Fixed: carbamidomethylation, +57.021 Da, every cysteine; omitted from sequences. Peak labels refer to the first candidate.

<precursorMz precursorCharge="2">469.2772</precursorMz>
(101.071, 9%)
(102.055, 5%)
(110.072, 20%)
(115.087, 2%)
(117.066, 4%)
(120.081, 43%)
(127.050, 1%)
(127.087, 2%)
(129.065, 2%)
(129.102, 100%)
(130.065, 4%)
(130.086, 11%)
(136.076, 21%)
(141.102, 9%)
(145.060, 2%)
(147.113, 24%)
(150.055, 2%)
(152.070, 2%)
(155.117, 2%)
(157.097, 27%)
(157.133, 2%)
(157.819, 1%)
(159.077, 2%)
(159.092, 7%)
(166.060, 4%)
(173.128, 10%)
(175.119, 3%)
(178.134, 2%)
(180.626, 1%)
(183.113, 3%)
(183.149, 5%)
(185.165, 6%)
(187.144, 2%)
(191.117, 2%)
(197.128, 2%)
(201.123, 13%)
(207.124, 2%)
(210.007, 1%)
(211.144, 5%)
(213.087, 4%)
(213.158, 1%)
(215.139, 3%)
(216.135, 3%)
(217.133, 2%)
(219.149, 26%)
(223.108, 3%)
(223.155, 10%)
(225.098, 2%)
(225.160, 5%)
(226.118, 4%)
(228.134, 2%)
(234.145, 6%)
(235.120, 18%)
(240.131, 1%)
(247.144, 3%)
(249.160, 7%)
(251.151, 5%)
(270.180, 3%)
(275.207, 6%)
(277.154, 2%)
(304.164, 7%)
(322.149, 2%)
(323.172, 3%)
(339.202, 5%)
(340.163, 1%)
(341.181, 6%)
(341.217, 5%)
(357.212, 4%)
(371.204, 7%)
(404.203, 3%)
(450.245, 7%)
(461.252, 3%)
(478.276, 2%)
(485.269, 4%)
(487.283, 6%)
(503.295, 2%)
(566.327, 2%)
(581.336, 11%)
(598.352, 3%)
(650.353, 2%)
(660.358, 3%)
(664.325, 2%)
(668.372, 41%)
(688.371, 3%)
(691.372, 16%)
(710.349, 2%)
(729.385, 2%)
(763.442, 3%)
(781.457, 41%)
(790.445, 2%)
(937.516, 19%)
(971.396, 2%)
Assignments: y1 +K 147.113; y2 +S 234.145; y3 +H 371.204; y5 +LP 581.336; y6 +S 668.372; y7 +L 781.457; b2 +GV 157.097; b3 +L 270.180; b4 +S 357.212; y1-NH3 130.086; y2-H2O 216.135; y4-H2O 450.245; y4-NH3^2 226.118; y7-H2O 763.442; b4-H2O 339.202; a2 129.102; int. LS-CO 173.128; int. LS-H2O 183.113; int. LP-CO 183.149; int. VL-CO 185.165; int. LS 201.123; int. PH-CO 207.124; int. LP 211.144; int. VL 213.158; int. HS 225.098; int. PH 235.120; int. PHS 322.149; imm H 110.072
Matches:
- GVLSLPHSK: 0.99
Formula: C42H72N12O12 | Calculated monoisotopic mass: 936.5393 Da | Bond coverage: 6 of 8 | Precursor neutral mass: 936.540 Da

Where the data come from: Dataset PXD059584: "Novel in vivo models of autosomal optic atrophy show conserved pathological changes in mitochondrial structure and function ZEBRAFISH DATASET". Sample species: Danio rerio. The sample: material: larval heads. enzyme=trypsin. Spectra were acquired on Q Exactive. The peak lists were processed by MaxQuant, which moves fragments of known charge to their 1+ m/z.